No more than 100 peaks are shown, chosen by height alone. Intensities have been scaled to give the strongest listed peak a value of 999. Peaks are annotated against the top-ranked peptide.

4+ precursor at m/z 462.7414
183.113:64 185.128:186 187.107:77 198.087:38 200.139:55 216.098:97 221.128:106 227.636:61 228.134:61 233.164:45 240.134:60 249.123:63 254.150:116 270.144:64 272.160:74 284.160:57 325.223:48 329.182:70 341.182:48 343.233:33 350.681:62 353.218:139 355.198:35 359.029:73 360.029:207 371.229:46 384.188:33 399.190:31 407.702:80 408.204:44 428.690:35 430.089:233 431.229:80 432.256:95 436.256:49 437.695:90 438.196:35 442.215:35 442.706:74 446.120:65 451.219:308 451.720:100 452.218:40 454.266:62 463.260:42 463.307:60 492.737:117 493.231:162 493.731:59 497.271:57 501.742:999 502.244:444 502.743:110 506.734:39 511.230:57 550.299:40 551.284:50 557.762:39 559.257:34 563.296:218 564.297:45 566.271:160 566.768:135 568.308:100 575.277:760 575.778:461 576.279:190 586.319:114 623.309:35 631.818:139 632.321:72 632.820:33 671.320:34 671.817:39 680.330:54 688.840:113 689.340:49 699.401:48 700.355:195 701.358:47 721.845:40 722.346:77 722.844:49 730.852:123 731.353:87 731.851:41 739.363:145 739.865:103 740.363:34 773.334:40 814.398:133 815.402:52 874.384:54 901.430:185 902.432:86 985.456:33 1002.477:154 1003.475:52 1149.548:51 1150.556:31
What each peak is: [(501.742, "y(8)²⁺"), (575.277, "y(9)²⁺"), (575.778, "y(9)²⁺ isotope"), (502.244, "y(8)²⁺ isotope"), (451.219, "y(7)²⁺"), (563.296, "y(4)"), (700.355, "y(5)"), (576.279, "y(9)²⁺ 2nd isotope"), (185.128, "b(2)"), (901.430, "y(7)"), (493.231, "y(8)-NH3²⁺"), (566.271, "y(9)-H2O²⁺"), (1002.477, "y(8)"), (739.363, "y(12)²⁺"), (631.818, "y(10)²⁺"), (353.218, "b(4)-H2O"), (566.768, "y(9)-H2O²⁺ isotope"), (814.398, "y(6)"), (730.852, "y(12)-NH3²⁺"), (492.737, "y(8)-H2O²⁺"), (254.150, "b(3)-H2O"), (586.319, "b(6)"), (688.840, "y(11)²⁺"), (502.743, "y(8)²⁺ 2nd isotope"), (221.128, "internal FT-CO"), (739.865, "y(12)²⁺ isotope"), (451.720, "y(7)²⁺ isotope"), (568.308, "b(6)-H2O"), (216.098, "internal TN"), (432.256, "y(3)"), (731.353, "y(12)-NH3²⁺ isotope"), (902.432, "y(7) isotope"), (407.702, "y(6)²⁺"), (187.107, "internal SV"), (272.160, "b(3)"), (442.706, "y(7)-NH3²⁺"), (632.321, "y(10)²⁺ isotope"), (329.182, "internal TNL"), (249.123, "internal FT"), (350.681, "y(5)²⁺"), (454.266, "b(5)-H2O"), (228.134, "internal NL"), (493.731, "y(8)-NH3²⁺ isotope"), (200.139, "internal NL-CO"), (680.330, "y(11)-NH3²⁺"), (815.402, "y(6) isotope"), (1003.475, "y(8) isotope"), (1149.548, "y(9)"), (689.340, "y(11)²⁺ isotope"), (699.401, "b(7)"), (701.358, "y(5) isotope"), (371.229, "b(4)"), (564.297, "y(4) isotope"), (408.204, "y(6)²⁺ isotope"), (731.851, "y(12)-NH3²⁺ 2nd isotope"), (452.218, "y(7)²⁺ 2nd isotope"), (198.087, "internal TN-H2O"), (623.309, "y(10)-NH3²⁺"), (442.215, "y(7)-H2O²⁺"), (740.363, "y(12)²⁺ 2nd isotope"), (985.456, "y(8)-NH3"), (632.820, "y(10)²⁺ 2nd isotope"), (343.233, "a(4)"), (1150.556, "y(9) isotope"), (399.190, "y(6)-NH3²⁺")]
Top candidate: LASVTNLFTSNHMREK
Probability correct: 99%
Other possibilities: none found
Elemental formula: C79H130N24O25S
Monoisotopic mass: 1846.9360 Da
Error: +0.3 ppm
Source protein: NADH dehydrogenase (Ubiquinone)-like protein (CTHT_0048740, G0SB35)
Taxon: Chaetomium thermophilum
Stretches of unproven order: L1-A2, R14-K16

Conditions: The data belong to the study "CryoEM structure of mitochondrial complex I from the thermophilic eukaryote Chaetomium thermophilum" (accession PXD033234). This one is from Thermochaetoides thermophila. Conditions of this sample: material: purified mitochondrial complex I. Cleaved with trypsin. Fragmentation was carried out by HCD, with Orbitrap Fusion Lumos as the instrument.